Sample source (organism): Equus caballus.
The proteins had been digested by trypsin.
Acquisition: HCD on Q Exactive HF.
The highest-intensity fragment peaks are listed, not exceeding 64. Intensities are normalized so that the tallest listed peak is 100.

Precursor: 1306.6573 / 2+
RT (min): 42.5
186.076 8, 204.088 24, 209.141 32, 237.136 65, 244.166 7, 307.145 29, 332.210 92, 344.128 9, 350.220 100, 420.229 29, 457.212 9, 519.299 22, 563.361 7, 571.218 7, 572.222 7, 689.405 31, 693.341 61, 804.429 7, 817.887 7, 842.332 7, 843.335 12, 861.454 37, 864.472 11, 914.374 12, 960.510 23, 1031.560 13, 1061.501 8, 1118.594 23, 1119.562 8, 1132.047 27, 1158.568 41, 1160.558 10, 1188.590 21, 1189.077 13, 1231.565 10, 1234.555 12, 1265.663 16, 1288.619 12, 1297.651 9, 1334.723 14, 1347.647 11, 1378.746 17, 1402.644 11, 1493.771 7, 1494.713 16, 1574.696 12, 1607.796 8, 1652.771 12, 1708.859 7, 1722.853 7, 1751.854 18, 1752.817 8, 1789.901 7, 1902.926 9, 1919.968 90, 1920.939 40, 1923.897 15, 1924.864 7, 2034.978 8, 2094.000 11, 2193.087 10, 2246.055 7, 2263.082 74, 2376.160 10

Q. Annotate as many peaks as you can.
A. a2 209.141, b2 237.136, y2 307.145, b3-H2O 332.210, int. PMD 344.128, b3 350.220, y3 420.229, int. IPMD 457.212, y4 519.299, y6 689.405, b6 693.341, y7 804.429, b15-H2O++ 817.887, y8 861.454, y10 1031.560, y11 1118.594, y21++ 1132.047, y22++ 1188.590, b11 1234.555, y12 1265.663, parent-H2O++ 1297.651, b12 1347.647, y13 1378.746, y14 1493.771, b13 1494.713, b15 1652.771, y16 1708.859, b16 1751.854, y18-NH3 1902.926, y18 1919.968, b18 1923.897, y19 2034.978, b20 2094.000, b21 2193.087, y21-NH3 2246.055, y21 2263.082, y22 2376.160

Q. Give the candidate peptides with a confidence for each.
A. HVIPMDPNTNDLFSAVGDGIVLC(cam)K
Conf.: 99%
Next best: none

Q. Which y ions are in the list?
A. y2, y3, y4, y6, y7, y8, y10, y11, y12, y13, y14, y16, y18, y19, y21 and y22.